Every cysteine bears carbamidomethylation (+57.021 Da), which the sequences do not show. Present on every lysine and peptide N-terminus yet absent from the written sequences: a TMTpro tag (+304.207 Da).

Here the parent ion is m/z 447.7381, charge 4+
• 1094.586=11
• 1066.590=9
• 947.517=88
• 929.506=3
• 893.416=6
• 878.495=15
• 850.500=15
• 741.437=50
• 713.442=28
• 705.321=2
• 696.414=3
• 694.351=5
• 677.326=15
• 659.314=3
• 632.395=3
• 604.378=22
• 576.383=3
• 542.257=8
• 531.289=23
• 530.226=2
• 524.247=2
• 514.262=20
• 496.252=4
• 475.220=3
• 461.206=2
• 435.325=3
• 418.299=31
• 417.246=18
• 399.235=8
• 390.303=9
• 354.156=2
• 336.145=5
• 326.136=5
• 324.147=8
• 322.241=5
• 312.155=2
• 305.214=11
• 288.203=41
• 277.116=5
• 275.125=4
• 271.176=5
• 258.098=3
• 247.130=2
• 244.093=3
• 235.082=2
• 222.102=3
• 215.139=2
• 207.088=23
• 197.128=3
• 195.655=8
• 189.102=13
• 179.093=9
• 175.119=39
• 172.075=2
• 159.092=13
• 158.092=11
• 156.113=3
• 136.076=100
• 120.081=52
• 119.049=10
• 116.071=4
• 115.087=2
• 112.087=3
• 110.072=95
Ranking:
  IWHHS[Dehydrated]FYNELR [90%]
PTMs: dehydration on S5
Calculated monoisotopic mass: 1786.9228 Da
Error: +0.3 ppm
Share of listed intensity explained: 89%
Bonds covered: 10 of 10
Precursor neutral mass: 1786.923 Da
Annotation: 175.119 (y1), 288.203 (y2), 417.246 (y3), 531.289 (y4), 694.351 (y5), 418.299 (b1), 604.378 (b2), 741.437 (b3), 878.495 (b4), 947.517 (b5), 1094.586 (b6), 158.092 (y1-NH3), 271.176 (y2-NH3), 399.235 (y3-H2O), 514.262 (y4-NH3), 677.326 (y5-NH3), 893.416 (y7-NH3), 929.506 (b5-H2O), 390.303 (a1), 576.383 (a2), 713.442 (a3), 850.500 (a4), 1066.590 (a6), 179.093 (int. HS[Dehydrated]-CO), 207.088 (int. HS[Dehydrated]), 244.093 (int. NE), 247.130 (int. HH-CO), 275.125 (int. HH), 324.147 (int. WH), 336.145 (int. HS[Dehydrated]F-H2O), 354.156 (int. HS[Dehydrated]F), 461.206 (int. WHH), 530.226 (int. WHHS[Dehydrated]), 110.072 (H immonium), 112.087 (R-NH3 immonium), 120.081 (F immonium), 136.076 (Y immonium), 159.092 (W immonium), 305.214 (tag ion)

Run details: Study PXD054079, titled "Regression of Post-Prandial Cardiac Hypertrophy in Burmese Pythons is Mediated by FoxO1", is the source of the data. Sample species: Python bivittatus. Sample details: material: heart ventricle tissue; mixed: pooled feeding timepoints (TMT multiplex). Digest: trypsin. The spectra were recorded on Q Exactive HF-X. Fragments with a clear isotope pattern were recalculated as singly charged ions.